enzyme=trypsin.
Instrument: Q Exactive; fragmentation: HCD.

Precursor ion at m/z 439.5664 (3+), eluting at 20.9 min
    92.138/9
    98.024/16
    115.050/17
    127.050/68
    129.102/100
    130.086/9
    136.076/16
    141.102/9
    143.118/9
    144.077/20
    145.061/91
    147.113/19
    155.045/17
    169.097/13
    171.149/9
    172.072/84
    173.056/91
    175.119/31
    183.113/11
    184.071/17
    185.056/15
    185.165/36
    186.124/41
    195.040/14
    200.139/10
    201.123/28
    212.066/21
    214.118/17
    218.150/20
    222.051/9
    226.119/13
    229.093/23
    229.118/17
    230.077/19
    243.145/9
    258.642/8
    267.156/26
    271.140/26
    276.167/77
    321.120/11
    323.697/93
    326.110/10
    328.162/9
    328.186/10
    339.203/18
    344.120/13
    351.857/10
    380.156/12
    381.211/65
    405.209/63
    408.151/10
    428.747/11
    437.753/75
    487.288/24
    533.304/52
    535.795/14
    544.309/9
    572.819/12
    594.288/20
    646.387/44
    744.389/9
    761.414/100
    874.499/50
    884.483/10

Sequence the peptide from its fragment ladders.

For the precursor at m/z 439.5664 in charge state 3+, the neutral mass is 1315.677 Da.

y ladder (C-terminus first), start = water + proton (19.018):
y1 175.119: +156.101 = R
y2 276.167: +101.048 = T
y3 405.209: +129.042 = E
y4 533.304: +128.095 = K
y5 646.387: +113.083 = L/I
y6 761.414: +115.027 = D
y7 874.499: +113.085 = L/I
From: last y ion; to: whole peptide (MH+); difference: 442.19 = an unread stretch

b series, N-terminal residue first, counted from a proton (1.007):
b2 173.056: +172.049 = a gap that could be D + G
b3 230.077: +57.021 = G
b4 344.120: +114.043 = N

Given the precursor mass, the b ion at 344.120 and the y ion at 874.499 break bonds that are 99.07 apart: V

Putting the steps together: [172.049 Da]GNVLDLKETR. This is not a full sequence. L is written for L/I.

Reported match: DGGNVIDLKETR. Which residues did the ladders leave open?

- DG: calculated 172.048, observed 172.049
The peptide's calculated mass is 1315.673 Da.

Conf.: 99%
Marked peaks:
m/z 115.05: internal GG
m/z 144.08: internal GN-CO
m/z 145.06: a2
m/z 155.05: b2-H2O
m/z 172.07: internal GN
m/z 173.06: b2
m/z 175.12: y1
m/z 186.12: internal NV-CO
m/z 201.12: internal ID-CO
m/z 212.07: b3-H2O
m/z 214.12: internal NV
m/z 229.09: internal GGN
m/z 229.12: internal ID
m/z 230.08: b3
m/z 258.64: y4-NH3^2+
m/z 267.16: y4^2+
m/z 271.14: internal GNV
m/z 276.17: y2
m/z 323.70: y5^2+
m/z 326.11: b4-H2O
m/z 328.16: internal GGNV
m/z 328.19: internal VID
m/z 344.12: b4
m/z 381.21: y6^2+
m/z 405.21: y3
m/z 428.75: y7-H2O^2+
m/z 437.75: y7^2+
m/z 487.29: y8^2+
m/z 533.30: y4
m/z 535.80: y9-NH3^2+
m/z 544.31: y9^2+
m/z 572.82: y10^2+
m/z 646.39: y5
m/z 744.39: y6-NH3
m/z 761.41: y6
m/z 874.50: y7